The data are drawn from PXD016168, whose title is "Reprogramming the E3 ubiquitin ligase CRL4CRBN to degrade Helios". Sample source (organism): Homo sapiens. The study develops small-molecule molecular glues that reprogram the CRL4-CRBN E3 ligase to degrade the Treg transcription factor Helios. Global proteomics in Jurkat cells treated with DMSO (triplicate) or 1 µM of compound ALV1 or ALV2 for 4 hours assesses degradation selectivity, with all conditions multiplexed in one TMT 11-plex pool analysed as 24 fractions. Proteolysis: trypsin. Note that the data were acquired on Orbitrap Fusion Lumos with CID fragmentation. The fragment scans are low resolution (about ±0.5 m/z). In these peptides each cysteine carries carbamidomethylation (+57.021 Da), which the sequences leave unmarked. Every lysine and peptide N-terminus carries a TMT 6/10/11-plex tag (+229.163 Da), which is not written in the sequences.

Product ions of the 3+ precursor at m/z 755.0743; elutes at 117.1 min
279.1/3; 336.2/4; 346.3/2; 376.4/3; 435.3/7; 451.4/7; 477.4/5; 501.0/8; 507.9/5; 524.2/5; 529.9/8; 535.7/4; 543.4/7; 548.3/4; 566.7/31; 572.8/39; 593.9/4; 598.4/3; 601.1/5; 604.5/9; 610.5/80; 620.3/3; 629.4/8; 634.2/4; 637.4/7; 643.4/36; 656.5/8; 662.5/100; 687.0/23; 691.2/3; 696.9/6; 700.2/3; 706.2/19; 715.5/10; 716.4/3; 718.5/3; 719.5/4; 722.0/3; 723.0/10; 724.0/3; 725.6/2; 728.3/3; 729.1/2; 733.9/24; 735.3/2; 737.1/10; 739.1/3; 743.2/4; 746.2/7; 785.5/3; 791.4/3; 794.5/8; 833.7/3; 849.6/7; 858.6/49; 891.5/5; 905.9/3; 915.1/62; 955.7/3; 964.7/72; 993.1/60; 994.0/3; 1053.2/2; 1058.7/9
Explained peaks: y2 at 279.1; y3 at 336.2; y4 at 435.3; y5 at 548.3; y9 at 891.5; b10^2 at 629.4; b11^2 at 687.0; b12^2 at 715.5; b13^3 at 501.0; b14^2 at 794.5; b15^2 at 858.6; b15^3 at 572.8; b16^2 at 915.1; b16^3 at 610.5; b17^2 at 964.7; b17^3 at 643.4; b18^2 at 993.1; b18^3 at 662.5; b19^2 at 1058.7; b19^3 or b12-H2O^2 at 706.2
Call: RPAHPILATADGASQLVGME (confidence 0.99)
Mods: only the fixed ones | Molecular formula: C95[13C]4H164N27[15N]O30S | Precursor mass error: +0.8 ppm | Intensity explained: 72% | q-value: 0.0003 | From protein: Ras-responsive element-binding protein 1 (RREB1, Q92766) | Precursor neutral mass: 2262.201 Da | Residues whose order the peaks leave open: R1-A10